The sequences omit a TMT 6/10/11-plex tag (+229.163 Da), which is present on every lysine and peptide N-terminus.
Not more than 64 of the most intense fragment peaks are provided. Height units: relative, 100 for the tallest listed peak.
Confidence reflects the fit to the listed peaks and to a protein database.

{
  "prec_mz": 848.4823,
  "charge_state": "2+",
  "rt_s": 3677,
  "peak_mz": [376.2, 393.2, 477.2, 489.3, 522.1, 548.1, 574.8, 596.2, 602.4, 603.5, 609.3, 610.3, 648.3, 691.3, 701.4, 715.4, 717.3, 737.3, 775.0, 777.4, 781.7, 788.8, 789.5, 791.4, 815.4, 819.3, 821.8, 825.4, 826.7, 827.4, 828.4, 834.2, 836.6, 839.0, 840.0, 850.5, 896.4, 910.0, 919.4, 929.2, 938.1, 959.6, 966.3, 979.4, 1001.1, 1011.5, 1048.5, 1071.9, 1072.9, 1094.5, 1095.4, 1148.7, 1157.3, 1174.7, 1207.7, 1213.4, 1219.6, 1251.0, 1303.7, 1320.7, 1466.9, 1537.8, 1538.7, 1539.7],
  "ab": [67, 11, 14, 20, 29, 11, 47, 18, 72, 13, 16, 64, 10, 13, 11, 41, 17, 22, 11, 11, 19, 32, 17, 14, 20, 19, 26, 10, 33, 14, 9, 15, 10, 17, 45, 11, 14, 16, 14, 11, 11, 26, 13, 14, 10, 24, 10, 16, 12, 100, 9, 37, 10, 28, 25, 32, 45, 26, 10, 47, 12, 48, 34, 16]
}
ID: YESQIEDLIK
Confidence: 0.99
Elemental formula: C71[13C]8H128N14[15N]2O24
Mass error: +0.2 ppm
Bond coverage: 9 of 9
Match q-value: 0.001
Protein match: E3 SUMO-protein ligase KIAA1586 (KIAA1586, Q9HCI6)
Protein positions: 574-583
Taxon: Homo sapiens
Precursor neutral mass: 1694.950 Da
Order not fixed by the main ion series: none
Assigned peaks: {"y_1": 376.2, "b_1": 393.2, "y_2": 489.3, "y_3": 602.4, "y_3 M+1": 603.5, "b_3": 609.3, "y_4": 717.3, "b_4": 737.3, "b_5": 850.5, "y_6": 959.6, "b_6": 979.4, "b_7": 1094.5, "b_7 M+1": 1095.4, "y_8": 1174.7, "b_8": 1207.7, "y_9": 1303.7, "b_9": 1320.7}

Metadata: The sample was obtained from Homo sapiens. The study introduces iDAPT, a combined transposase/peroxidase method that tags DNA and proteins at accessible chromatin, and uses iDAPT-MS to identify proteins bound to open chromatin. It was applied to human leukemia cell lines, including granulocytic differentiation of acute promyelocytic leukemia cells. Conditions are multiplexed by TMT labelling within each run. The sample: material: nuclear lysate; extract: streptavidin enrichment of biotin-tagged chromatin proteins. Protein cleavage by trypsin. The peptide ions were fragmented by CID; the mass spectrometer was LTQ Orbitrap. Fragment m/z values are accurate only to about 0.5.